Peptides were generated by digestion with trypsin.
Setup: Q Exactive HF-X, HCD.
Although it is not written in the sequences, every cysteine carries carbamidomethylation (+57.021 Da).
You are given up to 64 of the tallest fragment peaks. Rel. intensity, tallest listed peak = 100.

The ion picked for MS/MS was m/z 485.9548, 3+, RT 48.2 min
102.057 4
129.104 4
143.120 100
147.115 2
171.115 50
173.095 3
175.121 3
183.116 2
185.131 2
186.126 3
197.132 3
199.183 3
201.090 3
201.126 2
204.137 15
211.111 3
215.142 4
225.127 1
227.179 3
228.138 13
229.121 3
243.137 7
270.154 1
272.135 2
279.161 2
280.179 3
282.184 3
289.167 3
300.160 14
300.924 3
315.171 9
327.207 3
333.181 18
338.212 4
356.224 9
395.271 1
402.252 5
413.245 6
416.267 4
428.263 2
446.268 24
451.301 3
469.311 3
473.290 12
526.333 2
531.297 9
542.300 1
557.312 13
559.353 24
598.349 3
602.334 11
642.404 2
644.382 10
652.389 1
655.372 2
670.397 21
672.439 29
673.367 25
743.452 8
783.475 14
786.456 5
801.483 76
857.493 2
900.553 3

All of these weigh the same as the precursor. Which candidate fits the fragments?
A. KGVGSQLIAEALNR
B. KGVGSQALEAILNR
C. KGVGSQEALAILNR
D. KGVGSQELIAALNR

A - KGVGSQLIAEALNR. A count of matched b and y ions gives 11 for A, 6 for B, 6 for C and 7 for D.

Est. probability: 0.99
Peaks accounted for: imm E (102.057); y1 (175.121); b2 (186.126); b6-H2O++ (270.154); b6++ (279.161); y2 (289.167); y3 (402.252); y4 (473.290); b6 (557.312); y5 (602.334); a7 (642.404); b7-H2O (652.389); y13-H2O++ (655.372); b7 (670.397); y6 (673.367); y7 (786.456)
Probably co-isolated: AVELLLEGK/2 at m/z 486.30, with y1 (147.115); b2 (171.115); y2 (204.137); b3 (300.160); y3 (333.181); b4 (413.245); y4 (446.268); b5 (526.333); y5 (559.353); y6 (672.439); y7 (801.483); y8 (900.553)